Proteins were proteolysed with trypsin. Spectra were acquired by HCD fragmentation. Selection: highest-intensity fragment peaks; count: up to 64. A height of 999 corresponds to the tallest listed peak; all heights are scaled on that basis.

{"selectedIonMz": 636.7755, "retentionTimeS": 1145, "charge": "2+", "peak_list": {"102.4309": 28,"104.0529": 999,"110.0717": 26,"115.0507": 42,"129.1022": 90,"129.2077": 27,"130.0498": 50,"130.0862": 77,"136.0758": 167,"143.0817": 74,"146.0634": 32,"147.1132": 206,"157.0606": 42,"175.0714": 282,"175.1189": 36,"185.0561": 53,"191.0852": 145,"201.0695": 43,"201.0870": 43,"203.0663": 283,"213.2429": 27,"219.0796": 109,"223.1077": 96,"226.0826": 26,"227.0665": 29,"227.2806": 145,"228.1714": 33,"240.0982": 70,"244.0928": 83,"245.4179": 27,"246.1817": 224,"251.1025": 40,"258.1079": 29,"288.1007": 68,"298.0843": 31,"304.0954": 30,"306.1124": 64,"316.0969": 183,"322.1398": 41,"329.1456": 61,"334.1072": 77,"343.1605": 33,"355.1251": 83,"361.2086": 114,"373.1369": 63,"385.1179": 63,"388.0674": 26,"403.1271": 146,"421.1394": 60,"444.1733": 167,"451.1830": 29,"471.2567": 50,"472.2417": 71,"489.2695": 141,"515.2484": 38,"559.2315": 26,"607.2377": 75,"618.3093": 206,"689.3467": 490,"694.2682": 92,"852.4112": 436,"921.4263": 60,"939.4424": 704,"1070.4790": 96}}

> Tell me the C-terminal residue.
The residue is lysine (K).

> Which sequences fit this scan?
  DSMSYAEQDVK (99%)

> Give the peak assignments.
- 104.05: immonium M
- 939.44: y8
- 689.35: y6
- 852.41: y7
- 203.07: b2
- 175.07: a2
- 246.18: y2
- 147.11: y1
- 618.31: y5
- 316.10: b3-18
- 136.08: immonium Y
- 444.17: internal AEQD
- 403.13: b4-18
- 191.09: internal SM-28
- 489.27: y4
- 361.21: y3
- 219.08: internal SM
- 223.11: internal SY-28
- 1070.48: y9
- 129.10: y1-18
- 244.09: internal QD
- 355.13: internal EQD-18
- 334.11: b3
- 130.09: y1-17
- 472.24: y4-17
- 240.10: internal EQ-18
- 306.11: a3
- 373.14: internal EQD
- 329.15: internal AEQ
- 421.14: b4
- 921.43: y8-18
- 185.06: b2-18
- 471.26: y4-18
- 201.07: internal SM-18
- 201.09: internal AE
- 322.14: internal SYA
- 251.10: internal SY
- 228.17: y2-18
- 343.16: internal QDV
- 258.11: internal EQ
- 451.18: internal SYAE

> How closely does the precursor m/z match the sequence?
The m/z should be 636.7743 in theory, so the error is +1.9 ppm.

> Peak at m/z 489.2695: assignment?
m/z 489.2695: y4, the last 4 residues (QDVK), charge 1+.

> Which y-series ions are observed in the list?
y1, y2, y3, y4, y5, y6, y7, y8 and y9.

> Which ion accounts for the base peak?
m/z 104.0529 represents immonium M, namely the immonium ion of methionine.